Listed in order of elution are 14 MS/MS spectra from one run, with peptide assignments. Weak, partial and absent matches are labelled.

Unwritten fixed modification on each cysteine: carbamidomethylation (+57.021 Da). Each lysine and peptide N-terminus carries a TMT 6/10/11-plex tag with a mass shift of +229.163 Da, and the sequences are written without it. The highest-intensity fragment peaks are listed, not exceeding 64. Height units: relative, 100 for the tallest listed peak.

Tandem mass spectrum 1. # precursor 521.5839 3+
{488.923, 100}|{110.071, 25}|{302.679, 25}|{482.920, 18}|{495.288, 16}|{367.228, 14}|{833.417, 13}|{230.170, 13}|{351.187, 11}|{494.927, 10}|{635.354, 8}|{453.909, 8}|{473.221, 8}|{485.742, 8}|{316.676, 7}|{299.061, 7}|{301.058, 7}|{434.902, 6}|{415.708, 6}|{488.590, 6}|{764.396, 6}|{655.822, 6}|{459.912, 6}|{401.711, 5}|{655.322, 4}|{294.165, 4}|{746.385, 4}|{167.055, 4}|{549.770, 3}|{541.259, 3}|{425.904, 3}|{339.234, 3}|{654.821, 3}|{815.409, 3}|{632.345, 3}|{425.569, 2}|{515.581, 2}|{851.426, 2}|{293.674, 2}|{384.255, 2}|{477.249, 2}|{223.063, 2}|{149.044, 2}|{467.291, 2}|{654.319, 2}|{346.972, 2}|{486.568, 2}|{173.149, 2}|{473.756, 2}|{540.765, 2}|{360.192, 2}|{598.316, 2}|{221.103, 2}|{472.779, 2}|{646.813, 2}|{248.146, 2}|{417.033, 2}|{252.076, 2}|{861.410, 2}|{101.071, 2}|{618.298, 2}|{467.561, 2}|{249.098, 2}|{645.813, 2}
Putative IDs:
#1 HQHS(ph)EDKGS 0.85
PTMs: phosphorylation on S4; Termini: one end was not made by the enzyme
Identified fragments: 635.35 = y4+, 764.40 = y5+ +E, 367.23 = b1+ +H, 495.29 = b2+ +Q, 248.15 = b2++, 632.35 = b3+ +H, 316.68 = b3++, 746.39 = y5-H2O+, 833.42 = y6-H3PO4+, 485.74 = y7-H3PO4++, 549.77 = y8-H3PO4++, 351.19 = b4-H3PO4++, 415.71 = b5-H3PO4++, 473.22 = b6-H3PO4++, 339.23 = a1+, 467.29 = a2+, 488.92 = precursor-H3PO4+++, 515.58 = precursor-H2O+++, 101.07 = imm Q, 110.07 = imm H, 230.17 = intact tag

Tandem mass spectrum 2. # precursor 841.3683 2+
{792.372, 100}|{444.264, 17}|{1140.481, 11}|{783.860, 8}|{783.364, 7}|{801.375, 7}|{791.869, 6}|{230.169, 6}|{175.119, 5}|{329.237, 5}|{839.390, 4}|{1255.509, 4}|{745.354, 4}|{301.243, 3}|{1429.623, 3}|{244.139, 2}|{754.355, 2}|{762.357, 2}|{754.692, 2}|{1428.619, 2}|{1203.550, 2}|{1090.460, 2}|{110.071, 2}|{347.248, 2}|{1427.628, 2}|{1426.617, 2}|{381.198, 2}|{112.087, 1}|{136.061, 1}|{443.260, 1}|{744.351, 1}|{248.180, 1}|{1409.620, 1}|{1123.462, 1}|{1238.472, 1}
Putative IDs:
#1 VN(deam)GEDCGQLHS(ph)R 0.90
PTMs: deamidation on N2 and phosphorylation on S11
Identified fragments: 175.12 = y1+ +R, 329.24 = b1+ +V, 444.26 = b2+ +N(deam), 745.35 = b5+ +GED, 1090.46 = b8+ +CGQ, 1203.55 = b9+ +L, 244.14 = y2-H3PO4+, 381.20 = y3-H3PO4+, 839.39 = y7-H3PO4+, 1140.48 = y10-H3PO4+, 1255.51 = y11-H3PO4+, 1409.62 = b11-H3PO4+, 301.24 = a1+, 792.37 = precursor-H3PO4++, 110.07 = imm H, 112.09 = imm R-NH3, 230.17 = intact tag

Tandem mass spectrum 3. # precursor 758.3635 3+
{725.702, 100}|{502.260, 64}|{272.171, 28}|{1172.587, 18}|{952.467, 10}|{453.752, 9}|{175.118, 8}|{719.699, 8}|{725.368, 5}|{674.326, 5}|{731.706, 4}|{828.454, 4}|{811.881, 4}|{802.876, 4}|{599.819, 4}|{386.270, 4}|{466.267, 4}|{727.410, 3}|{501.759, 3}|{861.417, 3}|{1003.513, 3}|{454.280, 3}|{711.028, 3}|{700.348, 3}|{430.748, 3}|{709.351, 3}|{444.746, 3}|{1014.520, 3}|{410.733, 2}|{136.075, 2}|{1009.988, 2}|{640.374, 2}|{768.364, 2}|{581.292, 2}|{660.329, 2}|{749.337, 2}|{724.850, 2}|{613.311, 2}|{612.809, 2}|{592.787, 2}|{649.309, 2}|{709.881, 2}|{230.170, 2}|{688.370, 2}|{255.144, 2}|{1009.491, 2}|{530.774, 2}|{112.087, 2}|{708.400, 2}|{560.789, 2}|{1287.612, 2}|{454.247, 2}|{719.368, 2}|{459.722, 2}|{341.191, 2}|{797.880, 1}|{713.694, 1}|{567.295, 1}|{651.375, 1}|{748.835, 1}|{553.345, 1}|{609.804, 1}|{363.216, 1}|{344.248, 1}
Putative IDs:
#1 RPGQGYN(deam)GT(ph)GETSSVLSPR 0.85
PTMs: deamidation on N7 and phosphorylation on T9
Identified fragments: 175.12 = y1+ +R, 272.17 = y2+ +P, 386.27 = b1+ +R, 363.22 = b5++, 444.75 = b6++ +Y, 1003.51 = b7+ +N(deam), 502.26 = b7++, 530.77 = b8++ +G, 255.14 = y2-NH3+, 341.19 = y3-H2O+, 454.28 = y4-H2O+, 553.35 = y5-H2O+, 640.37 = y6-H2O+, 727.41 = y7-H2O+, 828.45 = y8-H2O+, 1014.52 = y10-H2O+, 1172.59 = y12-H3PO4+, 1287.61 = y13-H3PO4+, 651.38 = b4-NH3+, 708.40 = b5-NH3+, 802.88 = b14-H3PO4++, 952.47 = b17-H3PO4++, 725.70 = precursor-H3PO4+++, 112.09 = imm R-NH3, 136.08 = imm Y, 230.17 = intact tag

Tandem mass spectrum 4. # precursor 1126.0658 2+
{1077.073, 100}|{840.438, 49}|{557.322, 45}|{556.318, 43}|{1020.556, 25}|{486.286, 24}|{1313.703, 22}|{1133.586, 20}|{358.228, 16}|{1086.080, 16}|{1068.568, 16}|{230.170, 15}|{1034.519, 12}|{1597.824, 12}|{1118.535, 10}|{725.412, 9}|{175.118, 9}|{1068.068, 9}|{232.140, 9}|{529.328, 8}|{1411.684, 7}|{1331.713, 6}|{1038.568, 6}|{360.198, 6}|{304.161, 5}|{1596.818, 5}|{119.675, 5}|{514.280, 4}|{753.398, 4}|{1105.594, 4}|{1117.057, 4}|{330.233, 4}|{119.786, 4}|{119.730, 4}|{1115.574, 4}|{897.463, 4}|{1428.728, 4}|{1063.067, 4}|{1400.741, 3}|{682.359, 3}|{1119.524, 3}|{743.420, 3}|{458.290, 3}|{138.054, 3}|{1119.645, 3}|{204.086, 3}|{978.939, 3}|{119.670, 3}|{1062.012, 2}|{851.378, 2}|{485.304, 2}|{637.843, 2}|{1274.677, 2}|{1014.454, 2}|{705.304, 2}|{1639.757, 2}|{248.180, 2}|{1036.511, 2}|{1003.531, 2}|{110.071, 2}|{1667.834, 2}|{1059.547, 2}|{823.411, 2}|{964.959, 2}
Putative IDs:
#1 QQAPAN(deam)GHVPGIAGS(ph)PVQGR 0.90
PTMs: deamidation on N6 and phosphorylation on S15
Identified fragments: 175.12 = y1+ +R, 232.14 = y2+ +G, 360.20 = y3+ +Q, 556.32 = y5+ +PV, 851.38 = y8+ +AGS(ph), 1118.54 = y11+ +PGI, 1411.68 = y14+ +GHV, 358.23 = b1+ +Q, 486.29 = b2+ +Q, 557.32 = b3+ +A, 725.41 = b5+ +PA, 840.44 = b6+ +N(deam), 897.46 = b7+ +G, 1034.52 = b8+ +H, 1133.59 = b9+ +V, 1400.74 = b12+ +PGI, 705.30 = y6-H2O+, 682.36 = y7-H3PO4+, 753.40 = y8-H3PO4+, 1020.56 = y11-H3PO4+, 1313.70 = y14-H3PO4+, 1428.73 = y15-H3PO4+, 1596.82 = y17-H3PO4+, 823.41 = b6-NH3+, 1115.57 = b9-H2O+, 1597.82 = b15-H3PO4+, 330.23 = a1+, 458.29 = a2+, 529.33 = a3+, 1105.59 = a9+, 1077.07 = precursor-H3PO4++, 1117.06 = precursor-H2O++, 110.07 = imm H, 230.17 = intact tag

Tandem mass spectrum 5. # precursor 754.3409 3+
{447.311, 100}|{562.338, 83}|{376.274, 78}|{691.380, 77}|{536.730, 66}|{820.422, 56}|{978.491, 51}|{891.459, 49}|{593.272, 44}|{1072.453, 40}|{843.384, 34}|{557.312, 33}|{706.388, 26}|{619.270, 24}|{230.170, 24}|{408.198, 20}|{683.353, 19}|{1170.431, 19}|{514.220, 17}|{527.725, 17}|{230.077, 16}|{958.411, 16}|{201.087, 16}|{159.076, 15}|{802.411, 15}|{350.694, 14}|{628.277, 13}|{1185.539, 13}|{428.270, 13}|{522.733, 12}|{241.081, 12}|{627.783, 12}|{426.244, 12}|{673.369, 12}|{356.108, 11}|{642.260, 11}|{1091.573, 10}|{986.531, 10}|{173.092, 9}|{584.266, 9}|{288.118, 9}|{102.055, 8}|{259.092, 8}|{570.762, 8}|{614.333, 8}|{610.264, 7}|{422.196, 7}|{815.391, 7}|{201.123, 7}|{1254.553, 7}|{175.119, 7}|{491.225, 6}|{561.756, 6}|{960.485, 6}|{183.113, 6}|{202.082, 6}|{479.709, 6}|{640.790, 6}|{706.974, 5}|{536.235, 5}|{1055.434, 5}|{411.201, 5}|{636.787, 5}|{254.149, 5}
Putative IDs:
#1 PTEGS(ph)CN(deam)NLSAEEDAK 0.90
PTMs: phosphorylation on S5 and deamidation on N7
Identified fragments: 376.27 = y1+ +K, 447.31 = y2+ +A, 562.34 = y3+ +D, 691.38 = y4+ +E, 820.42 = y5+ +E, 891.46 = y6+ +A, 978.49 = y7+ +S, 1091.57 = y8+ +L, 428.27 = b2+ +PT, 557.31 = b3+ +E, 614.33 = b4+ +G, 1170.43 = b8+, 673.37 = y4-H2O+, 802.41 = y5-H2O+, 960.49 = y7-H2O+, 683.35 = b5-H3PO4+, 843.38 = b6-H3PO4+, 958.41 = b7-H3PO4+, 1072.45 = b8-H3PO4+, 1185.54 = b9-H3PO4+, 159.08 = int(SA), 173.09 = int(AE-CO), 183.11 = int(LS-H2O), 201.09 = int(AE), 201.12 = int(LS), 202.08 = int(N(deam)N-CO), 230.08 = int(N(deam)N), 241.08 = int(EE-H2O), 259.09 = int(EE), 288.12 = int(TEG), 102.06 = imm E, 230.17 = intact tag

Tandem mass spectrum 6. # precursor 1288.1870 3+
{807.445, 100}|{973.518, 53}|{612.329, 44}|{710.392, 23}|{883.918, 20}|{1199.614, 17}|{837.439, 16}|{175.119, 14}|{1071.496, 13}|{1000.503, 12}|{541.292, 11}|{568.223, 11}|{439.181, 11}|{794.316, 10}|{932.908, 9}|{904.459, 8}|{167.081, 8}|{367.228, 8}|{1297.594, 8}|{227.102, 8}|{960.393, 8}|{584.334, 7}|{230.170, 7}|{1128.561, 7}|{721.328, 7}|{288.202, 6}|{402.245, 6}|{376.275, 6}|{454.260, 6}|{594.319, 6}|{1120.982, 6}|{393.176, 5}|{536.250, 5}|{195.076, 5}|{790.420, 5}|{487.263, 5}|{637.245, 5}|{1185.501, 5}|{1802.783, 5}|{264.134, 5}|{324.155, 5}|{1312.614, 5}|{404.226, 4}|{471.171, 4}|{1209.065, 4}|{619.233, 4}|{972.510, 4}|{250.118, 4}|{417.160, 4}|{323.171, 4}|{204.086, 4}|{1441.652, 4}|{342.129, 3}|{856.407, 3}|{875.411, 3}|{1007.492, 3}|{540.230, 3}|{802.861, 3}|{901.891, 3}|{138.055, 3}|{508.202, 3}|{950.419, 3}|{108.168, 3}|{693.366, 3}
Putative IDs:
#1 HSSAPQYQS(ph)DEYES(ph)PPEDEPEPS(ph)PPPNNIR 0.98
PTMs: phosphorylation on S9, phosphorylation on S14 and phosphorylation on S23
Identified fragments: 175.12 = y1+ +R, 288.20 = y2+ +I, 402.25 = y3+ +N, 710.39 = y6+ +PPN, 807.45 = y7+ +P, 404.23 = y7++, 1071.50 = y9+ +PS(ph), 536.25 = y9++, 1297.59 = y11+ +PE, 932.91 = y16++, 367.23 = b1+ +H, 454.26 = b2+ +S, 541.29 = b3+ +S, 612.33 = b4+ +A, 837.44 = b6+ +PQ, 1000.50 = b7+ +Y, 1128.56 = b8+ +Q, 693.37 = y6-NH3+, 790.42 = y7-NH3+, 973.52 = y9-H3PO4+, 487.26 = y9-H3PO4++, 1199.61 = y11-H3PO4+, 883.92 = y16-H3PO4++, 594.32 = b4-H2O+, 1312.61 = b10-H3PO4+, 1441.65 = b11-H3PO4+, 721.33 = b11-H3PO4++, 802.86 = b12-H3PO4++, 584.33 = a4+, 972.51 = a7+, 227.10 = int(PE), 324.16 = int(PPE), 342.13 = int(PED), 439.18 = int(PPED), 471.17 = int(PEDE), 568.22 = int(PPEDE), 230.17 = intact tag

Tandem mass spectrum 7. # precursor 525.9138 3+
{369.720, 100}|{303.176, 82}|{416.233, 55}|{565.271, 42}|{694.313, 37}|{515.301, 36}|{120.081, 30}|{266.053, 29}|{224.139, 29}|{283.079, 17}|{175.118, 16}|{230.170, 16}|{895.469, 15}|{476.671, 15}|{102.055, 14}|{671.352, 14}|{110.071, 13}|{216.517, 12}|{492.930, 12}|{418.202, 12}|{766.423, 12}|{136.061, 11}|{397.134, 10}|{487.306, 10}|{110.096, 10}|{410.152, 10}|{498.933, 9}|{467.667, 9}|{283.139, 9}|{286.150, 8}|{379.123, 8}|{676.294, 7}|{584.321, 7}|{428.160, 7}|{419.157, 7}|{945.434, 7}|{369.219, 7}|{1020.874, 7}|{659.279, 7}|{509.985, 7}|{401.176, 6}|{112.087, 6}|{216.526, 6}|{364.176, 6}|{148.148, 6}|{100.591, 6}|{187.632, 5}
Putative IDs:
#1 ADVS(ph)SLEFDQR 0.55
#2 ADVSS(ph)LEFDQR 0.45
Identified fragments (first sequence): 175.12 = y1+ +R, 303.18 = y2+ +Q, 418.20 = y3+ +D, 565.27 = y4+ +F, 283.14 = y4++, 694.31 = y5+ +E, 416.23 = b2+ +AD, 515.30 = b3+ +V, 286.15 = y2-NH3+, 401.18 = y3-NH3+, 584.32 = b4-H3PO4+, 671.35 = b5-H3PO4+, 487.31 = a3+, 102.06 = imm E, 112.09 = imm R-NH3, 120.08 = imm F, 230.17 = intact tag

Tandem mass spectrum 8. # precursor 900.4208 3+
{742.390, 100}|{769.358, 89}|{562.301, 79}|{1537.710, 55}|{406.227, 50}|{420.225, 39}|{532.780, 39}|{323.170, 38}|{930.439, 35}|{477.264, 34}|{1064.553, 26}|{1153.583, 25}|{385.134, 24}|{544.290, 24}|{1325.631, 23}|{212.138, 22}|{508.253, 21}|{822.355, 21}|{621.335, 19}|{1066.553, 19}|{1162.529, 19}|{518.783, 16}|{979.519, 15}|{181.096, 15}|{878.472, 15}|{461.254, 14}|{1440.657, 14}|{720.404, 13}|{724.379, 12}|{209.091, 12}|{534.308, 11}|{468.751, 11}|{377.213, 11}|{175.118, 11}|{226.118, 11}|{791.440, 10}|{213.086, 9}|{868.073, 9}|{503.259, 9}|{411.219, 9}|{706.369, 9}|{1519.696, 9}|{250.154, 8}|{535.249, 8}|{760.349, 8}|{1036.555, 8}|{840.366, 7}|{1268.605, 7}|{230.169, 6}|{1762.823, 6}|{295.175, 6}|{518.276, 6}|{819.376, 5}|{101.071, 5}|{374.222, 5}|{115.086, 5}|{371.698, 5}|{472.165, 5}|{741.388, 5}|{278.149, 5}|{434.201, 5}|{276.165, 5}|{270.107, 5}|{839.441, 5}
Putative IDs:
#1 SGSTPT(ph)PPQPN(deam)GDSSTSAVIMTTR 0.90
PTMs: phosphorylation on T6 and deamidation on N11
Identified fragments: 175.12 = y1+ +R, 276.17 = y2+ +T, 377.21 = y3+ +T, 508.25 = y4+ +M, 621.34 = y5+ +I, 720.40 = y6+ +V, 791.44 = y7+ +A, 878.47 = y8+ +S, 979.52 = y9+ +T, 1066.55 = y10+ +S, 1153.58 = y11+ +S, 1268.61 = y12+ +D, 1325.63 = y13+ +G, 1440.66 = y14+ +N(deam), 1537.71 = y15+ +P, 769.36 = y15++, 1762.82 = y17+ +PQ, 930.44 = y18++ +P, 374.22 = b2+ +SG, 461.25 = b3+ +S, 562.30 = b4+ +T, 840.37 = b6+ +PT(ph), 1162.53 = b9+ +PPQ, 1519.70 = y15-H2O+, 760.35 = y15-H2O++, 544.29 = b4-H2O+, 742.39 = b6-H3PO4+, 822.36 = b6-H2O+, 839.44 = b7-H3PO4+, 1064.55 = b9-H3PO4+, 534.31 = a4+, 213.09 = int(PN(deam)), 226.12 = int(PQ), 270.11 = int(PN(deam)G), 323.17 = int(PPQ), 385.13 = int(PN(deam)GD), 420.23 = int(PPQP), 472.17 = int(PN(deam)GDS), 535.25 = int(PPQPN(deam)), 101.07 = imm Q, 230.17 = intact tag

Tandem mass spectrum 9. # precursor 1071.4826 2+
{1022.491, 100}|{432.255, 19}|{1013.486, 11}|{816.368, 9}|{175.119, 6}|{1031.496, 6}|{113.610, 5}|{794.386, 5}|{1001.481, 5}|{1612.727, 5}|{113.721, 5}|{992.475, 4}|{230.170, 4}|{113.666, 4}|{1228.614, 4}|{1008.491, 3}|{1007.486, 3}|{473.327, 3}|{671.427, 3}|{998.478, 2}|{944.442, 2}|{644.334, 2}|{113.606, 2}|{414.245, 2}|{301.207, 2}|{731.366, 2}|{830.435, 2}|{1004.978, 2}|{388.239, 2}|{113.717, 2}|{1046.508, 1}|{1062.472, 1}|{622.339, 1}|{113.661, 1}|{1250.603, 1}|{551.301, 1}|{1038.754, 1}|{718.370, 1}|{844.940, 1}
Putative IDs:
#1 ASYAGDLS(ph)SEM(ox)SSVASVR 0.25
#2 ASYAGDLSS(ph)EM(ox)SSVASVR 0.20
#3 ASYAGDLSSEM(ox)SS(ph)VASVR 0.20
#4 ASYAGDLSSEM(ox)S(ph)SVASVR 0.20
Identified fragments (first sequence): 175.12 = y1+ +R, 432.26 = y4+ +ASV, 301.21 = b1+ +A, 388.24 = b2+ +S, 551.30 = b3+ +Y, 622.34 = b4+ +A, 794.39 = b6+ +GD, 414.25 = y4-H2O+, 1250.60 = y12-H3PO4+, 1612.73 = b14-H3PO4+, 1022.49 = precursor-H3PO4++, 1062.47 = precursor-H2O++, 230.17 = intact tag

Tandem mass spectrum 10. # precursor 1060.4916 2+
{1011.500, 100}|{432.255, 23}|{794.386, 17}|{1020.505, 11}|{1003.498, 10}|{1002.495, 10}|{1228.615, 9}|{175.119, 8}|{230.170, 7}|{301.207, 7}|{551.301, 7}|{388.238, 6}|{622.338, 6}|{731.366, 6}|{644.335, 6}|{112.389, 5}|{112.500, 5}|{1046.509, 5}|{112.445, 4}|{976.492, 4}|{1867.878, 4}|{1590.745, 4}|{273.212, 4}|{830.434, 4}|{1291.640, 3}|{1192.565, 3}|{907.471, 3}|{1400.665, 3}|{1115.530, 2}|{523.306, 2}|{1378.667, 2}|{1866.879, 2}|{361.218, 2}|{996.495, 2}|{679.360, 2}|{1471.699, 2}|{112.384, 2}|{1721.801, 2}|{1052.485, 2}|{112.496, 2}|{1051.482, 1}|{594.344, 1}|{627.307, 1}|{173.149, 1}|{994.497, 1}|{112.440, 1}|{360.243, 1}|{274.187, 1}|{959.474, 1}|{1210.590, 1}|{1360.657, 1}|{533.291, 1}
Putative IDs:
#1 ASYAGDLS(ph)SEVSPDASVR 0.85
#2 ASYAGDLSS(ph)EVSPDASVR 0.15
PTMs: phosphorylation on S8; Termini: one end was not made by the enzyme
Identified fragments (first sequence): 175.12 = y1+ +R, 274.19 = y2+ +V, 361.22 = y3+ +S, 432.26 = y4+ +A, 644.34 = y6+ +PD, 731.37 = y7+ +S, 830.43 = y8+ +V, 959.47 = y9+ +E, 1046.51 = y10+ +S, 301.21 = b1+ +A, 388.24 = b2+ +S, 551.30 = b3+ +Y, 622.34 = b4+ +A, 679.36 = b5+ +G, 794.39 = b6+ +D, 907.47 = b7+ +L, 627.31 = y6-NH3+, 1115.53 = y11-H3PO4+, 1228.62 = y12-H3PO4+, 1400.67 = y14-H3PO4+, 1471.70 = y15-H3PO4+, 1721.80 = y17-H3PO4+, 533.29 = b3-H2O+, 976.49 = b8-H3PO4+, 1192.57 = b10-H3PO4+, 1291.64 = b11-H3PO4+, 1378.67 = b12-H3PO4+, 1590.75 = b14-H3PO4+, 273.21 = a1+, 360.24 = a2+, 523.31 = a3+, 594.34 = a4+, 1011.50 = precursor-H3PO4++, 1051.48 = precursor-H2O++, 230.17 = intact tag

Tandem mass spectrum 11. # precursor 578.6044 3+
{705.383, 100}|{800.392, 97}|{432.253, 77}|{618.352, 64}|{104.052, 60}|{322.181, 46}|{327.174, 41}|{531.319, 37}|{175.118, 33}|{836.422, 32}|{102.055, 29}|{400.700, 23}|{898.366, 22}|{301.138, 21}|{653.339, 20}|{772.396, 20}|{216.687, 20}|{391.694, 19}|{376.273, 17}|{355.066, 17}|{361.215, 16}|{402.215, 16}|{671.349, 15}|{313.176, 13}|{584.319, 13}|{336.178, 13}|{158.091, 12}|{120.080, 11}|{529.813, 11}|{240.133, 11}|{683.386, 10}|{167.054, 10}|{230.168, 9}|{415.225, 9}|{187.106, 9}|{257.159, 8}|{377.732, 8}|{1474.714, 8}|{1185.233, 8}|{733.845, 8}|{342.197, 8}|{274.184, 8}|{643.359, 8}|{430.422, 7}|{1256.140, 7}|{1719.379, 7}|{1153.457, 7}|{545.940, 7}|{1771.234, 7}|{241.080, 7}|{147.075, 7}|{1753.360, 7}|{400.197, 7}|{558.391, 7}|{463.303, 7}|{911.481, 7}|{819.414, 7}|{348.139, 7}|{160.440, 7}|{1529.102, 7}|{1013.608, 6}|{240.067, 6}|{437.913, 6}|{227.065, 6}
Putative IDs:
#1 GDLS(ph)SEMSSVASVR 0.75
#2 GDLSS(ph)EMSSVASVR 0.25
Identified fragments (first sequence): 175.12 = y1+ +R, 274.18 = y2+ +V, 361.22 = y3+ +S, 432.25 = y4+ +A, 531.32 = y5+ +V, 618.35 = y6+ +S, 705.38 = y7+ +S, 836.42 = y8+ +M, 402.22 = b2+ +GD, 898.37 = b6+, 158.09 = y1-NH3+, 257.16 = y2-NH3+, 415.23 = y4-NH3+, 584.32 = b4-H3PO4+, 671.35 = b5-H3PO4+, 800.39 = b6-H3PO4+, 545.94 = precursor-H3PO4+++, 187.11 = int(SV), 102.06 = imm E, 104.05 = imm M, 230.17 = intact tag

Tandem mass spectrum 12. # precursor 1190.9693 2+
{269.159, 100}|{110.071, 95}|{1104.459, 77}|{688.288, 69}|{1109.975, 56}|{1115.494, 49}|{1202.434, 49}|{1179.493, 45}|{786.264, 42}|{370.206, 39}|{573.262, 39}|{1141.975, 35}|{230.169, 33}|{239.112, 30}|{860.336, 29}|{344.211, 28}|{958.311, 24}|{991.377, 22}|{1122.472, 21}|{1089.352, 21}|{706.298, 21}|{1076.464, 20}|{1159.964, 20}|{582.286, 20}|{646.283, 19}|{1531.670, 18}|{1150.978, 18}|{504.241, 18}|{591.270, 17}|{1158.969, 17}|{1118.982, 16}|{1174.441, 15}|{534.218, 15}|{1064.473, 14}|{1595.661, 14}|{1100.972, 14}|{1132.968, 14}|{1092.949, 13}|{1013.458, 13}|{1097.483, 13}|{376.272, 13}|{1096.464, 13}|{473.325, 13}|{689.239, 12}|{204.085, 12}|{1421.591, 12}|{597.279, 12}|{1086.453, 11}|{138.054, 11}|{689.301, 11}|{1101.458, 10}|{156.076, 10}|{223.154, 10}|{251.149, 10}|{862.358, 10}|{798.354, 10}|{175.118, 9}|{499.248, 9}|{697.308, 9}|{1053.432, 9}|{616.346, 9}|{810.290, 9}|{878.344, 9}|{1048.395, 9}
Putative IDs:
#1 NCS(ph)N(deam)GDMLPGYTDM(ox)ETHI 0.90
PTMs: phosphorylation on S3, deamidation on N4 and oxidation on M14
Identified fragments: 269.16 = y2+ +HI, 370.21 = y3+ +T, 499.25 = y4+ +E, 646.28 = y5+ +M(ox), 862.36 = y7+ +TD, 1179.49 = y10+ +PGY, 1595.66 = y14+, 344.21 = b1+ +N, 504.24 = b2+ +C, 786.26 = b4+ +S(ph)N(deam), 958.31 = b6+ +GD, 1089.35 = b7+ +M, 1202.43 = b8+ +L, 251.15 = y2-H2O+, 582.29 = y5-CH4SO+, 697.31 = y6-CH4SO+, 798.35 = y7-CH4SO+, 1115.49 = y10-CH4SO+, 1531.67 = y14-CH4SO+, 573.26 = b3-H3PO4+, 688.29 = b4-H3PO4+, 860.34 = b6-H3PO4+, 991.38 = b7-H3PO4+, 1104.46 = b8-H3PO4+, 1421.59 = b11-H3PO4+, 1174.44 = a8+, 1141.98 = precursor-H3PO4++, 1158.97 = precursor-CH4SO++, 239.11 = int(TH), 534.22 = int(PGYTD), 110.07 = imm H, 230.17 = intact tag

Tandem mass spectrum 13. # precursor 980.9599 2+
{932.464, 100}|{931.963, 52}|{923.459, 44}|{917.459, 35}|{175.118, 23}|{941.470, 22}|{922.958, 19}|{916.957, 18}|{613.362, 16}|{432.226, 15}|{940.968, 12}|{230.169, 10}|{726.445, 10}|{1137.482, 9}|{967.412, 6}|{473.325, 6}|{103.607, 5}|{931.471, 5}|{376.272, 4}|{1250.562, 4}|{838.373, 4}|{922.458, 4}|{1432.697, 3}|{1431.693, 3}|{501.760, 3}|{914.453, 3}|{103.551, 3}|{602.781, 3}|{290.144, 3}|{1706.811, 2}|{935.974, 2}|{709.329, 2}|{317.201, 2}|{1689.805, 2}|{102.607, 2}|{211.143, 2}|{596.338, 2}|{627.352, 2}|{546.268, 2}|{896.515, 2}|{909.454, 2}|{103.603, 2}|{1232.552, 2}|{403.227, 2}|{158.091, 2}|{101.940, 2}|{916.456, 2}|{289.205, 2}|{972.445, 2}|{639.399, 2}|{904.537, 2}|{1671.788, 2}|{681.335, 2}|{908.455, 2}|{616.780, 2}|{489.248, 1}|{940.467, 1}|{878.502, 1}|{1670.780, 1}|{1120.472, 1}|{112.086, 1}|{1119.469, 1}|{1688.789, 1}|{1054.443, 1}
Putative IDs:
#1 SN(deam)GGY(ph)EESTLPLIDR 0.75
Identified fragments: 175.12 = y1+ +R, 290.14 = y2+ +D, 403.23 = y3+ +I, 613.36 = y5+ +PL, 726.45 = y6+ +L, 317.20 = b1+ +S, 432.23 = b2+ +N(deam), 489.25 = b3+ +G, 546.27 = b4+ +G, 158.09 = y1-NH3+, 596.34 = y5-NH3+, 896.52 = y8-H2O+, 289.21 = a1+, 931.96 = precursor-H3PO4++, 972.45 = precursor-NH3++, 112.09 = imm R-NH3, 230.17 = intact tag, 932.46 = precursor-H3PO4++ isotope

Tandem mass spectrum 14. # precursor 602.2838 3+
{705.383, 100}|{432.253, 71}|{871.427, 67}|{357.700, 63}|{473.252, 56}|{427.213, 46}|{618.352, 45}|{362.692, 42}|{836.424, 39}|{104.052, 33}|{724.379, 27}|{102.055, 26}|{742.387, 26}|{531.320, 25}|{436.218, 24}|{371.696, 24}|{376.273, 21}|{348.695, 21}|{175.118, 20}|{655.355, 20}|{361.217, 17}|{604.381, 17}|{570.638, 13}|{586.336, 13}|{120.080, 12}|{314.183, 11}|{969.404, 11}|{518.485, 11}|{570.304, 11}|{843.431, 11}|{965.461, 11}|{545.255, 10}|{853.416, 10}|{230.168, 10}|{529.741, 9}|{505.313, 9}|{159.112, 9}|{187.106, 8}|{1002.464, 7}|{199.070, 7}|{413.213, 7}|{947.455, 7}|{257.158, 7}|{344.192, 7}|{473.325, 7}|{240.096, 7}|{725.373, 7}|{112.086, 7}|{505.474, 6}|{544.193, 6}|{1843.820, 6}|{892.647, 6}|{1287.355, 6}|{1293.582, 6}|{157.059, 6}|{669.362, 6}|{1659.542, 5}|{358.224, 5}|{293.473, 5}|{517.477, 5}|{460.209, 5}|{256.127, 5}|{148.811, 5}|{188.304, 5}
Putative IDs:
#1 AGDLS(ph)SEMSSVASVR 0.65
#2 AGDLSS(ph)EMSSVASVR 0.30
Identified fragments (first sequence): 175.12 = y1+ +R, 361.22 = y3+ +SV, 432.25 = y4+ +A, 531.32 = y5+ +V, 618.35 = y6+ +S, 705.38 = y7+ +S, 836.42 = y8+ +M, 965.46 = y9+ +E, 358.22 = b2+ +AG, 473.25 = b3+ +D, 586.34 = b4+ +L, 969.40 = b7+ +S(ph)SE, 257.16 = y2-NH3+, 344.19 = y3-NH3+, 947.46 = y9-H2O+, 655.36 = b5-H3PO4+, 742.39 = b6-H3PO4+, 871.43 = b7-H3PO4+, 1002.46 = b8-H3PO4+, 159.11 = int(SV-CO), 187.11 = int(SV), 102.06 = imm E, 104.05 = imm M, 112.09 = imm R-NH3, 230.17 = intact tag

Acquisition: The sample comes from Danio rerio. Sample details: material: liver; extract: IMAC phosphopeptide enrichment; tmt mix: wild type and elovl6 knockout livers. Proteolytic enzyme: trypsin. Measured on Q Exactive Plus (HCD).